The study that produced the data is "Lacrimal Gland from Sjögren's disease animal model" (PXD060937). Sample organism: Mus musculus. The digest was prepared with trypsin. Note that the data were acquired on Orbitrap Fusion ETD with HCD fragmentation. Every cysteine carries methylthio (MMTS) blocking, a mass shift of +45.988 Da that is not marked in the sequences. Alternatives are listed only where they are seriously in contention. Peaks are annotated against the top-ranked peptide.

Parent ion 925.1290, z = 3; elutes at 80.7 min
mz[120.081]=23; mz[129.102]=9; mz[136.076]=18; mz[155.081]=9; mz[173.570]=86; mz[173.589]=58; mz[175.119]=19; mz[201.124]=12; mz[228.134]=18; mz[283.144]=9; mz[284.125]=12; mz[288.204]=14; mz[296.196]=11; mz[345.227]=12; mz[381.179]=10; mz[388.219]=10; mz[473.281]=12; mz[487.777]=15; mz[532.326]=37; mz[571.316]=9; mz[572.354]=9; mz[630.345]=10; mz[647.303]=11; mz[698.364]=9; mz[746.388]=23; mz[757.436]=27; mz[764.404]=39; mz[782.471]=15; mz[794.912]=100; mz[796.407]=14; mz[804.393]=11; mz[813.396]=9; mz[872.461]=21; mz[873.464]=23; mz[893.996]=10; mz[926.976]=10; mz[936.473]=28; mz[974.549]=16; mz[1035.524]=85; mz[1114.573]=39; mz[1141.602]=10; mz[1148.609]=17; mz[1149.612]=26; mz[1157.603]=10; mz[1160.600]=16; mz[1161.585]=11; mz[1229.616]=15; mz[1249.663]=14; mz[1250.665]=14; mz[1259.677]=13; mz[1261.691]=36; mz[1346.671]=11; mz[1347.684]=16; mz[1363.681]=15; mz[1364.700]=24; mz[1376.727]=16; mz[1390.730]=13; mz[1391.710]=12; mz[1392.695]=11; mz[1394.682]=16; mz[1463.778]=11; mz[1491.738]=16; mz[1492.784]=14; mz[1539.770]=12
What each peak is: 175.119: y1+ +R, 288.204: y2+ +L, 345.227: y3+ +G, 473.281: y4+ +Q, 572.354: y5+ +V, 757.436: y7+ +NA, 872.461: y8+ +D, 1035.524: y9+ +Y, 1148.609: y10+ +I, 1249.663: y11+ +T, 201.124: b2+ +VT, 764.404: b7+, 974.549: b9+ +PL, 487.777: b9++, 813.396: b15++, 1346.671: y12-NH3+, 746.388: b7-H2O+, 647.303: b12-H2O++, 1392.695: b13-H2O+, 804.393: b15-H2O++, 136.076: immonium Y, 873.464: y8+ iso1, 1250.665: y11+ iso1, 1347.684: y12-NH3+ iso1
Rank 1: VTGLHQQPLCTSVNTIYDNAVQGLR (confident, 99%)
Elemental formula: C118H193N35O38S2; Bonds covered: 13 of 24; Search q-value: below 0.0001; Measured neutral mass: 2772.365 Da; Residues whose order the peaks leave open: V1-T2, G3-Q7, P8-L9, C10-N14, N19-A20